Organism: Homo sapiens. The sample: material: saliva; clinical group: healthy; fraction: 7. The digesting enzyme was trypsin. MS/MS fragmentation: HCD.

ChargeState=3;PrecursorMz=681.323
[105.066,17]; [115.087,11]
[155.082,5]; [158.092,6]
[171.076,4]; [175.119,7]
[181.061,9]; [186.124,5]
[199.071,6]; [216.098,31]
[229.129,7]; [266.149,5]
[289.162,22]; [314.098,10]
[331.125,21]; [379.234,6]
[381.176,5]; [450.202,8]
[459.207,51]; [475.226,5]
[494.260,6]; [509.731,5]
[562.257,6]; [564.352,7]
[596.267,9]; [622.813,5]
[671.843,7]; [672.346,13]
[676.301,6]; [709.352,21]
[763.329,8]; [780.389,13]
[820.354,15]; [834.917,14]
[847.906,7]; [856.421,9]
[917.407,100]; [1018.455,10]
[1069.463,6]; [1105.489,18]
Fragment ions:
175.119	y1 +R
289.162	y3 +GG
475.226	y5 +AD
562.257	y6 +S
676.301	y7 +N
763.329	y8 +S
820.354	y9 +G
917.407	y10 +P
459.207	y10^2+
1018.455	y11 +T
509.731	y11^2+
1105.489	y12 +S
856.421	y18^2+
216.098	b2 +SQ
331.125	b3 +D
596.267	b6 +PPA
709.352	b7 +L
780.389	b8 +A
158.092	y1-17
450.202	y10-18^2+
847.906	y18-17^2+
199.071	b2-17
314.098	b3-17
155.082	int PG
229.129	int AR[+0.9840]
266.149	int PPA
379.234	int PPAL
381.176	int DPPA
Peptide call: SQDPPALAR[+0.9840]STPGSNSADGGR (99%)
Mods: citrullination on R9; Chemical formula: C81H132N28O34; Monoisotopic mass: 2040.9461 Da; Explained intensity: 80%; Cleavages seen: 15 of 20; Source protein: Zinc finger protein 185 (ZNF185, O15231); Protein positions: 231-251; Observed mass: 2040.947 Da